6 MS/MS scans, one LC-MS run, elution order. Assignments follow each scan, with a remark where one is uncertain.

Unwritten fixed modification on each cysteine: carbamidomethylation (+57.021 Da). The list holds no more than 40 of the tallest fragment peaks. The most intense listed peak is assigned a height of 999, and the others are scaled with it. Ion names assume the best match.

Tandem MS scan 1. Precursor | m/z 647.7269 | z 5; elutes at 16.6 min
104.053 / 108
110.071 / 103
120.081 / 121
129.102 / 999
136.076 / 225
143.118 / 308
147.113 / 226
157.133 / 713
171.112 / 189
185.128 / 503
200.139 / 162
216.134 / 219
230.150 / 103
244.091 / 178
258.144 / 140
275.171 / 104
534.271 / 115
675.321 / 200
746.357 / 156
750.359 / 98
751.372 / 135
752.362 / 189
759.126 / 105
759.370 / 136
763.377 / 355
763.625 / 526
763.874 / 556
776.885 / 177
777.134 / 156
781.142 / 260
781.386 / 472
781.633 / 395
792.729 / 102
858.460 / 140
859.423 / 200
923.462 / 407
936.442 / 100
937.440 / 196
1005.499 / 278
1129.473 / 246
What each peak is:
y(1) +K 147.113
y(2) +Q 275.171
y(4) +MQ 534.271
y(9) 1005.499
y(17) 2+ 923.462
y(22) 3+ 792.729
b(2) +IA 185.128
y(1)-H2O 129.102
y(2)-NH3 258.144
y(6)-NH3 759.370
a(2) 157.133
imm(M) 104.053
imm(Y) 136.076
Best candidate: IASGRPYNPSMSKPDGWGVTKGTAELMQQK, probability 0.60
Observed mass: 3233.598 Da

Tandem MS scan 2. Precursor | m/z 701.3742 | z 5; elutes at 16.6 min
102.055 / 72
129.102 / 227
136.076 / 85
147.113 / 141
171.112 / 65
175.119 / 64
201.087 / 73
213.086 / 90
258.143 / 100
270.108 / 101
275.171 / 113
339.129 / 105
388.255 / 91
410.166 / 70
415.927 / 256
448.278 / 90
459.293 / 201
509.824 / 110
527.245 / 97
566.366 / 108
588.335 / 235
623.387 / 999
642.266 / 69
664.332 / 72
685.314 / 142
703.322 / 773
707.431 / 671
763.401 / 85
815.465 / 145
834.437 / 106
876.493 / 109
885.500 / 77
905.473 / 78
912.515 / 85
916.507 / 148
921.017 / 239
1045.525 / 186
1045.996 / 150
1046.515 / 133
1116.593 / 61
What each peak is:
y(1) +K 147.113
y(2) +Q 275.171
y(3) +L 388.255
y(4) +A 459.293
y(5) +E 588.335
y(7) +NL 815.465
y(8) +T 916.507
y(10) +AE 1116.593
b(9) 2+ 509.824
b(10) 2+ +L 566.366
b(11) 2+ +N 623.387
b(11) 3+ 415.927
b(12) 3+ +P 448.278
b(13) 2+ +A 707.431
b(17) 2+ 885.500
b(18) 2+ +A 921.017
y(1)-H2O 129.102
y(2)-NH3 258.143
b(17)-H2O 2+ 876.493
AV internal 171.112
AE internal 201.087
PD internal 213.086
PDG internal 270.108
PDGSAV internal 527.245
imm(E) 102.055
Best candidate: PKKKPTPIQLNPAPDGSAVN[Deamidated]GTSSAETNLEALQK, probability 0.90
Organism: Homo sapiens
Observed mass: 3501.835 Da

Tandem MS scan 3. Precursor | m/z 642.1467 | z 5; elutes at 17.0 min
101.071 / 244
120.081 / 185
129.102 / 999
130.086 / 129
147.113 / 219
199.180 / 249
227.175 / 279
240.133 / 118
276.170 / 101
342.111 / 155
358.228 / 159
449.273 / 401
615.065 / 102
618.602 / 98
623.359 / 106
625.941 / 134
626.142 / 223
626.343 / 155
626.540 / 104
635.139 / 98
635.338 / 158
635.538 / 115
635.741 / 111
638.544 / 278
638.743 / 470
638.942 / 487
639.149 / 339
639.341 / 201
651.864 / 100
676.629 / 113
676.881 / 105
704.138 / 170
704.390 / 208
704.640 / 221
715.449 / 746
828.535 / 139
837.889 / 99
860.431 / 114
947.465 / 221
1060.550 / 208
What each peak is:
y(1) +K 147.113
y(6) 715.449
y(6) 2+ 358.228
y(7) +L 828.535
y(1)-H2O 129.102
y(1)-NH3 130.086
a(1) 101.071
parent-H2O 5+ 638.544
parent-NH3 5+ 638.743
imm(F) 120.081
parent-NH3 5+ isotope 638.942
Best candidate: QTM[Oxidation]QVDEHARPQTTLEQLQKLPPVFKK, probability 0.60
Observed mass: 3205.697 Da

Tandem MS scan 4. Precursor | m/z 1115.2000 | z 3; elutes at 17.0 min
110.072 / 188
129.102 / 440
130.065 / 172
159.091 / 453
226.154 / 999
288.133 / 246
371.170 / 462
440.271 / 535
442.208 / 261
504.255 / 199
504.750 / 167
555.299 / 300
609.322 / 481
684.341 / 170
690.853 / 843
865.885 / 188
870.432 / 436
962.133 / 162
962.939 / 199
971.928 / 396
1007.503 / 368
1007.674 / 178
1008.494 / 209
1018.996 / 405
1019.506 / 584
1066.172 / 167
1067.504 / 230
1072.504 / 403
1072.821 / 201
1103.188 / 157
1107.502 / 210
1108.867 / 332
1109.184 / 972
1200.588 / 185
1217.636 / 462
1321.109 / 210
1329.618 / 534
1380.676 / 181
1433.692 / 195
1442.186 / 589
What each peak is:
y(3) +RHK 440.271
y(4) +D 555.299
y(5) +E 684.341
y(7) +SV 870.432
y(8) +H 1007.503
y(8) 2+ 504.255
y(10) +PI 1217.636
y(10) 2+ 609.322
y(11) 2+ +Y 690.853
y(24) 2+ 1442.186
b(2) +WT 288.133
b(12) 1329.618
y(1)-H2O 129.102
b(3)-H2O 371.170
b(4)-H2O 442.208
b(23)-H2O 2+ 1321.109
parent-H2O 3+ 1108.867
parent-NH3 3+ 1109.184
PK internal 226.154
imm(H) 110.072
imm(W) 159.091
Best candidate: WTTAPKPTMADELYNQDYPIHSVEDRHK at M+1, probability 0.85
Organism: Homo sapiens
Observed mass: 3342.578 Da (M+1 peak)

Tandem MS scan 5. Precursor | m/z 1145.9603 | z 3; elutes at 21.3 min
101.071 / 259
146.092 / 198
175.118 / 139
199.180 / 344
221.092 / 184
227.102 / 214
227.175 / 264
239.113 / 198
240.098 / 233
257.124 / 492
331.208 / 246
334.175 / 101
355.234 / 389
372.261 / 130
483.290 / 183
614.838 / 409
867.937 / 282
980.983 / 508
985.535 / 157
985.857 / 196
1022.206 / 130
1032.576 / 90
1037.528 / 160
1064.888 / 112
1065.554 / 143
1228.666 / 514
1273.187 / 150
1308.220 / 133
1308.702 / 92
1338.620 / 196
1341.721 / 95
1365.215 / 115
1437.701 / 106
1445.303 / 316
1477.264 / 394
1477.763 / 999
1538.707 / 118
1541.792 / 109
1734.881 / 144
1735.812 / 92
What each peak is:
y(1) +R 175.118
y(10) 1228.666
y(10) 2+ 614.838
b(2) +LI 227.175
b(3) +Q 355.234
b(4) +Q 483.290
a(2) 199.180
imm(Q) 101.071
Best candidate: LIQQPQNASM[Oxidation]FVNRPALGILPPENFVEKLR, probability 0.60
Observed mass: 3434.859 Da

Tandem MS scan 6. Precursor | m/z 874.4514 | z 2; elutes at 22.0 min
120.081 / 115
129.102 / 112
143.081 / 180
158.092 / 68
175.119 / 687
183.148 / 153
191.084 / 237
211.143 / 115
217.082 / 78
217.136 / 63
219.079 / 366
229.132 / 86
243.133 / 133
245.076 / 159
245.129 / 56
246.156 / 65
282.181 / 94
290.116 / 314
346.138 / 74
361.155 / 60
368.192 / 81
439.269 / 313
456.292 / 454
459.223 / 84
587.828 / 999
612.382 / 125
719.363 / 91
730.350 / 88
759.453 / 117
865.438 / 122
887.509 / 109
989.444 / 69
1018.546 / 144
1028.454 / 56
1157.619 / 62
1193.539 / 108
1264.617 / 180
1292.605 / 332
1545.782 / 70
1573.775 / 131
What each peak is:
y(1) +R 175.119
y(2) +A 246.156
y(4) +PL 456.292
y(6) +GV 612.382
y(7) +F 759.453
y(8) +Q 887.509
y(9) +M 1018.546
y(10) 2+ +R 587.828
b(3) +[Gln->pyro-Glu]-QYA 346.138
b(4) +L 459.223
b(6) +DR 730.350
b(8) +MQ 989.444
b(10) +FG 1193.539
b(11) +V 1292.605
b(14) +PLA 1573.775
y(1)-NH3 158.092
y(2)-NH3 229.132
y(4)-NH3 439.269
y(10)-NH3 1157.619
a(11) 1264.617
a(14) 1545.782
parent-H2O 2+ 865.438
PL-CO internal 183.148
PL internal 211.143
PLA internal 282.181
imm(F) 120.081
Best candidate: [Gln->pyro-Glu]-QYALDRMQFGVPLAR, probability 0.99
Organism: Homo sapiens
Observed mass: 1746.888 Da

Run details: Species: Homo sapiens. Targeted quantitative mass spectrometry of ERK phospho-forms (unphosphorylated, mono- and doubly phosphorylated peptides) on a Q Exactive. Proteolytic enzyme: trypsin. Ion dissociation was performed by HCD.